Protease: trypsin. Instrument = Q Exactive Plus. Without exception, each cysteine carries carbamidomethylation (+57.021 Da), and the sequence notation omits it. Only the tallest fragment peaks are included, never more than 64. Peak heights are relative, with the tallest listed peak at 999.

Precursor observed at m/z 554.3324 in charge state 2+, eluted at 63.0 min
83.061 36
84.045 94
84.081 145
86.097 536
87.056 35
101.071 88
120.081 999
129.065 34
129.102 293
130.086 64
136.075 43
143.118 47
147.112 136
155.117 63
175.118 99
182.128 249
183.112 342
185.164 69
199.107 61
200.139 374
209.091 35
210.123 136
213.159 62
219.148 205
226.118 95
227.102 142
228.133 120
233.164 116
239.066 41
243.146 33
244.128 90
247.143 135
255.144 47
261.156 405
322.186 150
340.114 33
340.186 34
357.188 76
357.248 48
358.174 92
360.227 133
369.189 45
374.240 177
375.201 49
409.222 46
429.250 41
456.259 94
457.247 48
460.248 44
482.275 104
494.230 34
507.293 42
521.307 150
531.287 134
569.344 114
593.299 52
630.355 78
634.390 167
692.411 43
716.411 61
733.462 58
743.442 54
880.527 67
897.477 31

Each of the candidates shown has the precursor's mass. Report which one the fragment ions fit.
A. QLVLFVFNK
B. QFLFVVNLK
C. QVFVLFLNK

Candidate C: QVFVLFLNK.

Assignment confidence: secure, 99%
Explained peaks:
imm Q-NH3	84.045
imm K-NH3	84.081
imm L/I	86.097
imm N	87.056
a1	101.071
imm F	120.081
y1-H2O	129.102
y1-NH3	130.086
y1	147.112
internal VL-CO	185.164
a2	200.139
b2-H2O	210.123
internal VL	213.159
internal VF-CO	219.148
b2	228.133
y2-H2O	243.146
y2-NH3	244.128
internal VF	247.143
y2	261.156
b3-H2O	357.188
b3-NH3	358.174
internal FVL	360.227
y3	374.240
b3	375.201
b4-H2O	456.259
b4-NH3	457.247
internal FVLF	507.293
y4	521.307
b5-H2O	569.344
y5	634.390
b6-H2O	716.411
y6	733.462
y7	880.527